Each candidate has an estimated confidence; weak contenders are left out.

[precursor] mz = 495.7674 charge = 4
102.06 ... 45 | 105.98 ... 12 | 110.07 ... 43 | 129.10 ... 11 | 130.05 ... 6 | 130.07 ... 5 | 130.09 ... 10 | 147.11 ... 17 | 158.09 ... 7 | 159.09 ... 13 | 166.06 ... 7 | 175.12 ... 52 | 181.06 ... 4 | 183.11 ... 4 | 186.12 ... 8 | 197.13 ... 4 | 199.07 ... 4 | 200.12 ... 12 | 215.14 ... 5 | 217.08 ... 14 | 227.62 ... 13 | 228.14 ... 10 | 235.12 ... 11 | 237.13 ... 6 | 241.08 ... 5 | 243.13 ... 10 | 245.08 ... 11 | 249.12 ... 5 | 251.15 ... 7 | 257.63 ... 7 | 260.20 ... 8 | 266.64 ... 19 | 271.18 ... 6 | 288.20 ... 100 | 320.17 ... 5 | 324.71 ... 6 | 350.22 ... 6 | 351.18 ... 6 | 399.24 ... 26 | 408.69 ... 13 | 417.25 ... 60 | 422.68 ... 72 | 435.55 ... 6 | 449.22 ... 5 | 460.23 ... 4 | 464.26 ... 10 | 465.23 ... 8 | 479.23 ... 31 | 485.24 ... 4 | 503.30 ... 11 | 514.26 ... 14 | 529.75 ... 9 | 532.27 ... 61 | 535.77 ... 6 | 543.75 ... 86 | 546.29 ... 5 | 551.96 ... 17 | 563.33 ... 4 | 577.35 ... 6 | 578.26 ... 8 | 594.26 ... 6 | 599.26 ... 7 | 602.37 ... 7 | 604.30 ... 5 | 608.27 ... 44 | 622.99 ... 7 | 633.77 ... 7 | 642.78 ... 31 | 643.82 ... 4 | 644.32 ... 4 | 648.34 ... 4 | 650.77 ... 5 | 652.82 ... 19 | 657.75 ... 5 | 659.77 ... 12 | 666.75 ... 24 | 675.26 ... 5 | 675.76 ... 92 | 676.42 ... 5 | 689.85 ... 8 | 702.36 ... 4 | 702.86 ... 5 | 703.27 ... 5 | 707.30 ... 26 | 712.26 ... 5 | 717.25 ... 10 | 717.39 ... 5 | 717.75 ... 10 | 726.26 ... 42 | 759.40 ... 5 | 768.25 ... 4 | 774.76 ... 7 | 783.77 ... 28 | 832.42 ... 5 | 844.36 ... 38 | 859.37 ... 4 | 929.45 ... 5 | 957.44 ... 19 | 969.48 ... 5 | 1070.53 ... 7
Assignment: LNVHLVPHTHDDVGWLK
ID confidence: confident
Other candidates: n/a
Elemental formula: C91H138N26O24 | Monoisotopic mass: 1979.0377 Da | Share of listed intensity explained: 17% | Stretches of unproven order: G14-W15
Peak identities: 110.07 imm. H, 129.10 y1-18, 130.09 y1-17, 147.11 y1, 159.09 imm. W, 228.14 b2, 260.20 y2, 435.55 y11(3+), 460.23 b12(3+), 464.26 b4, 485.24 y8(2+), 503.30 y4, 535.77 y9(2+), 551.96 y14(3+), 577.35 b5, 602.37 y5, 604.30 y10(2+), 622.99 y16(3+), 643.82 y11-18(2+), 644.32 y11-18(2+) M+1, 652.82 y11(2+), 676.42 b6, 689.85 b12(2+), 702.36 y12(2+), 702.86 y12(2+) M+1, 717.39 y6, 832.42 y7, 969.48 y8, 1070.53 y9

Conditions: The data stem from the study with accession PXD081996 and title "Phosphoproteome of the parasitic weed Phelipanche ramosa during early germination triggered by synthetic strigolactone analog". Recorded for this sample: organism: Phelipanche ramosa; material: seeds. The protease used was trypsin. MS2 spectra: HCD, acquired on Orbitrap Exploris 240.